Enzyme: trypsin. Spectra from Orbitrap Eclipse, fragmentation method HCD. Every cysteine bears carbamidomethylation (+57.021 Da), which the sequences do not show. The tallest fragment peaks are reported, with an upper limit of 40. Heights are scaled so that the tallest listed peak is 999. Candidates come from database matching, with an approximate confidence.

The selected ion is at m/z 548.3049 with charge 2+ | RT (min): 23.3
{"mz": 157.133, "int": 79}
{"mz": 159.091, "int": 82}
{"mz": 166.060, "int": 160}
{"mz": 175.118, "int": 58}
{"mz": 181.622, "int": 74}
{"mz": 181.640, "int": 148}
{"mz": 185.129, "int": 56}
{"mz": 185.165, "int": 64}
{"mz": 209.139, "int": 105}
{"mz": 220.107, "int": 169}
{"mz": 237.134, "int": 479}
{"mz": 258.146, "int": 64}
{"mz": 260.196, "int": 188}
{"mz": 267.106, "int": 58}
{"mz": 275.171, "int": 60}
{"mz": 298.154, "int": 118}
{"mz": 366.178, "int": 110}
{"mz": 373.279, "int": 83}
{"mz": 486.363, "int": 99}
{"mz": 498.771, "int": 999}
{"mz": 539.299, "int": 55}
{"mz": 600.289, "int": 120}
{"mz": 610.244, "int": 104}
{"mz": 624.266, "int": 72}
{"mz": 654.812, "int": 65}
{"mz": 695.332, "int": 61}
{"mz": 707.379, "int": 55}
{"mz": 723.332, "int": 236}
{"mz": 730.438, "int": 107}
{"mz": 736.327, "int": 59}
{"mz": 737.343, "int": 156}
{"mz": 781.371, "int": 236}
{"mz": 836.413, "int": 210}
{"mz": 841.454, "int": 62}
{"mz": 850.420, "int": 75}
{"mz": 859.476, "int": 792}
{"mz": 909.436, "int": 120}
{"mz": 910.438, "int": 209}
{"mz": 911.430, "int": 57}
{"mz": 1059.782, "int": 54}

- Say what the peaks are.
  209.14 is a2, 237.13 is b2, 260.20 is y2, 267.11 is internal HE, 366.18 is b3, 373.28 is y3, 486.36 is y4, 498.77 is y8^2, 539.30 is p-18^2, 610.24 is b5, 695.33 is a6, 723.33 is b6, 730.44 is y6, 836.41 is b7, 841.45 is y7-18, 859.48 is y7

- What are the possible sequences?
  VHEEDILLK
Est. probability: 99%